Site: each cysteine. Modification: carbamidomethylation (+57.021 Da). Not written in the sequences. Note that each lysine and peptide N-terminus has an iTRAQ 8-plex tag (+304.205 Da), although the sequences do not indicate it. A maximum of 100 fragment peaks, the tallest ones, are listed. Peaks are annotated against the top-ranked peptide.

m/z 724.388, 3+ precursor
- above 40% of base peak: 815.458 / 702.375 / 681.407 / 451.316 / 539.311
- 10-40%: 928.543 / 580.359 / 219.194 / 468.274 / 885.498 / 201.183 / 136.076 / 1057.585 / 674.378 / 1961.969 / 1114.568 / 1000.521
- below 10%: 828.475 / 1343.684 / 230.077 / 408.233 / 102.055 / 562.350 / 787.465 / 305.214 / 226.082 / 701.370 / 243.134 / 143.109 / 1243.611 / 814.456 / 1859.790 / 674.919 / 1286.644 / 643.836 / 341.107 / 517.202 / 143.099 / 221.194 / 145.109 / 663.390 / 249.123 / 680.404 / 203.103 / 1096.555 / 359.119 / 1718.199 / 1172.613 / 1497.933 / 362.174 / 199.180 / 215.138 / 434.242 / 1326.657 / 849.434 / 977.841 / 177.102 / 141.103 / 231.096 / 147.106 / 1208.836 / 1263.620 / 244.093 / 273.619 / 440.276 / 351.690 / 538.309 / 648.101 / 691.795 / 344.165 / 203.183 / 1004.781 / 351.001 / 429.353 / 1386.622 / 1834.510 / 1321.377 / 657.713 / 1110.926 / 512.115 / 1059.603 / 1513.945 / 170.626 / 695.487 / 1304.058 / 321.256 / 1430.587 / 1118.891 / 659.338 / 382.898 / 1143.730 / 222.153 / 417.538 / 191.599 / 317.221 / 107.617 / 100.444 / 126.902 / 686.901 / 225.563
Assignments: {"451.316": "y1", "580.359": "y2", "681.407": "y3", "828.475": "y4", "885.498": "y5", "1000.521": "y6", "1114.568": "y7", "1243.611": "y8", "468.274": "b1", "539.311": "b2", "702.375": "b3", "815.458": "b4", "928.543": "b5", "1057.585": "b6", "1286.644": "b8", "1343.684": "b9", "562.350": "y2-18", "663.390": "y3-18", "434.242": "y5-18(2+)", "1096.555": "y7-18", "1326.657": "b9-17", "440.276": "a1", "674.378": "a3", "787.465": "a4", "203.103": "int(TE-28)", "215.138": "int(IE-28)", "226.082": "int(EN-18)", "230.077": "int(ND)", "231.096": "int(TE)", "243.134": "int(IE)", "244.093": "int(EN)", "249.123": "int(FT)", "341.107": "int(END-18)", "359.119": "int(END)", "102.055": "E immonium", "136.076": "Y immonium", "305.214": "intact tag"}
Candidates:
- YAYIIENDGFTEK	confident
Mods: only the fixed ones
Chemical formula: C86[13C]14H151N21[15N]2O30
Share of listed intensity explained: 71%
Bonds covered: 12 of 12

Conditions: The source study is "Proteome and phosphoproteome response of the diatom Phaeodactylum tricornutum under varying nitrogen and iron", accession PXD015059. Sample organism: Phaeodactylum tricornutum. Sample details: material: cells; fraction: fraction 1. Acquisition was done on LTQ Orbitrap Velos.